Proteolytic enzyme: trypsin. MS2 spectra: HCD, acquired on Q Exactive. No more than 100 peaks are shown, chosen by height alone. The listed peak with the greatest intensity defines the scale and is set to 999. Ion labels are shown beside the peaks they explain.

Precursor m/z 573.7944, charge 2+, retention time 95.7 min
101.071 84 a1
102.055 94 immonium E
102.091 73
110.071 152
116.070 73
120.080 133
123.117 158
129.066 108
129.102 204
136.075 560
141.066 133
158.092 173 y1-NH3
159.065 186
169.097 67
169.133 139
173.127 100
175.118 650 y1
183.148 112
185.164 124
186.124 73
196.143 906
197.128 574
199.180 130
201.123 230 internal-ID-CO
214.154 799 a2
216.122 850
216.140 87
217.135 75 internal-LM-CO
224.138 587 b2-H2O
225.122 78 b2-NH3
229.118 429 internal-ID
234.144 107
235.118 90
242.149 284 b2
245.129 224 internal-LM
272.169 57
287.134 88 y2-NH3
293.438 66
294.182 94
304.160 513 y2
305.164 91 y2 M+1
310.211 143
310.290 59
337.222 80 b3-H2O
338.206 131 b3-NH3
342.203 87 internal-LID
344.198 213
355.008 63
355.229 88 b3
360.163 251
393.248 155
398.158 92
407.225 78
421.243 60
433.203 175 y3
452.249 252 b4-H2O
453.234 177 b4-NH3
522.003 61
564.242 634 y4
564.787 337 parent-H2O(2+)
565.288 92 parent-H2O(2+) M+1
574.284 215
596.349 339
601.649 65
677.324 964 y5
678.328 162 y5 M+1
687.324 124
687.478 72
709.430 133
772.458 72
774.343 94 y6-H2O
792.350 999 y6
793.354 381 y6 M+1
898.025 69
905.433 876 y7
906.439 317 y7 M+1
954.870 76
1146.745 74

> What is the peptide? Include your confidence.
QLIDLMEER [99%]

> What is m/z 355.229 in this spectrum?
m/z 355.229 is due to b3, that is, the first 3 residues (QLI), charge 1+.

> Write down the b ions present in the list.
b2 and b3.